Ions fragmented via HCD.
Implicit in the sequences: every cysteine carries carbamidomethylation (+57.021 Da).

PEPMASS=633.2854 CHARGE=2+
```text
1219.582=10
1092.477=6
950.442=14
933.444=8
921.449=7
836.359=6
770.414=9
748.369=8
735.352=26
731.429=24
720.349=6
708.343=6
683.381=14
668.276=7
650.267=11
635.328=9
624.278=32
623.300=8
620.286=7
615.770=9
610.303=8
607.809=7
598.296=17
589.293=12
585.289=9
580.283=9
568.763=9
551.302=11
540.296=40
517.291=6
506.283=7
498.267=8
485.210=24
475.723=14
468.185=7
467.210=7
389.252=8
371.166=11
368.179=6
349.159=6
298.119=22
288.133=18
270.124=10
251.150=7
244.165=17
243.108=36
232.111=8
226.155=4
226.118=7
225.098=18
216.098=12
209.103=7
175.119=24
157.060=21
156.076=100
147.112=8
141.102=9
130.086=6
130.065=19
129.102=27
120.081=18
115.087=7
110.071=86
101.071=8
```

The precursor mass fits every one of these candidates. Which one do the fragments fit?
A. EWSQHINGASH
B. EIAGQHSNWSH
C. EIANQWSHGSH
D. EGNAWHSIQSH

It is A, EWSQHINGASH. Matched b and y ion counts: 11 for A, 3 for B, 3 for C and 5 for D.

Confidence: very high
Peak labels: 101.071: imm. Q | 110.071: imm. H | 156.076: y1 | 216.098: int. SQ | 225.098: y2-H2O | 243.108: y2 | 251.150: int. HI | 288.133: a2 | 298.119: b2-H2O | 368.179: y7++ | 371.166: y4 | 467.210: y9-NH3++ | 468.185: y5-NH3 | 475.723: y9++ | 485.210: y5 | 568.763: y10++ | 580.283: y6-H2O | 598.296: y6 | 624.278: precursor-H2O++ | 650.267: b5-H2O | 668.276: b5 | 735.352: y7 | 950.442: y9 | 1092.477: b10-H2O